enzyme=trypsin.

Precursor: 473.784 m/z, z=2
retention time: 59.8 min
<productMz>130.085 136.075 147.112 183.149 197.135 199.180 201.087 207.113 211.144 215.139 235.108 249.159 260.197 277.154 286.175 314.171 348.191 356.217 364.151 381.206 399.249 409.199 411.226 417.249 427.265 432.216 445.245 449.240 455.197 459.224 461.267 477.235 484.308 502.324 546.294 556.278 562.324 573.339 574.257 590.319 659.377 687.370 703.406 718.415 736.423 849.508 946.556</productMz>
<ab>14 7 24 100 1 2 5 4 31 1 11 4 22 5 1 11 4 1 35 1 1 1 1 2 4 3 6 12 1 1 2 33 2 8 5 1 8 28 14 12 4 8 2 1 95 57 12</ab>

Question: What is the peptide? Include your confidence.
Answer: PLYAEILK
Match confidence: good, 90%
Could also be: PLYAELLK, speculative, 10%

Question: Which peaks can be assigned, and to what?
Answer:
130.09 → y1-NH3
136.08 → immonium Y
147.11 → y1
183.15 → a2
201.09 → internal AE
207.11 → internal YA-CO
211.14 → b2
235.11 → internal YA
249.16 → internal LY-CO
260.20 → y2
277.15 → internal LY
314.17 → internal AEI
348.19 → internal LYA
356.22 → internal EIL
364.15 → internal YAE
417.25 → a4
445.25 → b4
477.24 → internal LYAE
484.31 → y4-H2O
502.32 → y4
556.28 → b5-H2O
659.38 → a6
687.37 → b6
718.42 → y6-H2O
736.42 → y6
849.51 → y7
946.56 → p

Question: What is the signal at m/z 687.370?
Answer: Identity of m/z 687.370: b6 - the first 6 residues (PLYAEI), charge 1+.

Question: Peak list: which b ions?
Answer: b2, b4 and b6.

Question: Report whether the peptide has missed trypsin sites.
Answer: No missed cleavages.